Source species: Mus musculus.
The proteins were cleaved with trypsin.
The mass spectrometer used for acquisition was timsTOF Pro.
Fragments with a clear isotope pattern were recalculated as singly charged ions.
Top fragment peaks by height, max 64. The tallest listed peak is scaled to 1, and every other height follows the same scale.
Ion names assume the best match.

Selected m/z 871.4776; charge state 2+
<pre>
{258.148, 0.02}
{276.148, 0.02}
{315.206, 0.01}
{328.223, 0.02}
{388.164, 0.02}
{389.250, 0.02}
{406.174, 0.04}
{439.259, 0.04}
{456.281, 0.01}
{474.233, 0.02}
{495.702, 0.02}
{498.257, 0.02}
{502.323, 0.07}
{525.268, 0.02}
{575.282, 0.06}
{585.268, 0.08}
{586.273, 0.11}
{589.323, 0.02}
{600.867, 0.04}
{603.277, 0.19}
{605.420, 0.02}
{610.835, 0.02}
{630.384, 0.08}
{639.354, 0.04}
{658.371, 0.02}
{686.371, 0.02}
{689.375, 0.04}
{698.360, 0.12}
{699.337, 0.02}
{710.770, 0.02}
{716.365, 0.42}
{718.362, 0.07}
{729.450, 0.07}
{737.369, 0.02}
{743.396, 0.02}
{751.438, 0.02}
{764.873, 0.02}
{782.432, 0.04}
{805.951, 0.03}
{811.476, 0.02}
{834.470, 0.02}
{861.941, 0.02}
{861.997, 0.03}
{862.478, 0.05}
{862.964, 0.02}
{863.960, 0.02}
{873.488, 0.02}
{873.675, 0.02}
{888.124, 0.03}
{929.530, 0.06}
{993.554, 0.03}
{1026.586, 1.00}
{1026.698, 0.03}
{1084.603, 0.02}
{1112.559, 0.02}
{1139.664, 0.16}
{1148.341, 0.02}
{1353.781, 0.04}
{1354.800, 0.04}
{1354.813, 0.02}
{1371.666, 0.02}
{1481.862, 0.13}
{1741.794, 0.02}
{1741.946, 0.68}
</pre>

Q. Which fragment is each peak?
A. y4 at 502.323; y5 at 630.384; y6 at 729.450; y8 at 929.530; y9 at 1026.586; y10 at 1139.664; y11 at 1353.781; y12 at 1481.862; b4 at 603.277; b5 at 716.365; b9 at 1112.559; y2-H2O at 258.148; b4-H2O at 585.268; b5-H2O at 698.360; b5-NH3 at 699.337; b8-H2O 2+ at 498.257; a4 at 575.282; prec-H2O 2+ at 862.478; prec-NH3 2+ at 862.964; prec at 1741.946; internal K[hydroxyisobutyryl]L at 328.223; internal QK[hydroxyisobutyryl]L at 456.281; internal PEAVQ at 525.268

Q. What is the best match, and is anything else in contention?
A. EMQK[hydroxyisobutyryl]LPEAVQLIEK
Assignment confidence: high, 90%

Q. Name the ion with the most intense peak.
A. m/z: 1026.586 | Ion: y9 | Description: the last 9 residues (PEAVQLIEK), charge 1+

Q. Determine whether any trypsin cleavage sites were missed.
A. None were missed.

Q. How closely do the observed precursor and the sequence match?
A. The calculated m/z is 871.4739, so the error is +4.3 ppm.

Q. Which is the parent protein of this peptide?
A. Gamma-soluble NSF attachment protein (Napg, Q9CWZ7), residues 87 to 100.